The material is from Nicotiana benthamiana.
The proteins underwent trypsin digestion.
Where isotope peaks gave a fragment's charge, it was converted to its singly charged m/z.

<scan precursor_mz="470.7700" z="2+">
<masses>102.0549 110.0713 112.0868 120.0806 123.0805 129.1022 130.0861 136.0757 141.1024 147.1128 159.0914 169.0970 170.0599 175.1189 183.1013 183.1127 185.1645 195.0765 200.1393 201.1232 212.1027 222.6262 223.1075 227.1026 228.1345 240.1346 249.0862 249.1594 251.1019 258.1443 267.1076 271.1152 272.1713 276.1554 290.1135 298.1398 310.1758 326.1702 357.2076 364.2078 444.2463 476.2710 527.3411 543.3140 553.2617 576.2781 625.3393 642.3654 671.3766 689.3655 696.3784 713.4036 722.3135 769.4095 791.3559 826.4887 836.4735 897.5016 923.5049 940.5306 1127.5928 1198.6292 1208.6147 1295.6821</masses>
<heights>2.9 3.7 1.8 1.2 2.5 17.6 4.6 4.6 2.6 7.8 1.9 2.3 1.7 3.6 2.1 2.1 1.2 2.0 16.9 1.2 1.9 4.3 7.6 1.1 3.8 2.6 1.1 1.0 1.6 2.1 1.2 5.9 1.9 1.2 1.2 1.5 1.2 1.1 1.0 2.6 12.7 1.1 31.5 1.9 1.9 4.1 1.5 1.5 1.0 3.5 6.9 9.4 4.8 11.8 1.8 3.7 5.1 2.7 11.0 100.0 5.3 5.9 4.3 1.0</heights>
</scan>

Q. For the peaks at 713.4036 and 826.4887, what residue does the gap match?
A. The gap equals 113.0851 and corresponds to leucine or isoleucine (L/I), which has a residue mass of 113.0841.

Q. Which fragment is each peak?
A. 175.12 [y1], 272.17 [y2], 527.34 [y4], 642.37 [y5], 713.40 [y6], 357.21 [y6(2+)], 826.49 [y7], 228.13 [b2], 625.34 [y5-NH3], 696.38 [y6-NH3], 200.14 [a2], 940.53 [p], 112.09 [Imm-R-NH3]

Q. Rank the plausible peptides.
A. NLADVRPR (99%)

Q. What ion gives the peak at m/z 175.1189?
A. The signal at m/z 175.1189 is annotated y1: the last residue (R), charge 1+.

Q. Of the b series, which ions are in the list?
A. b2.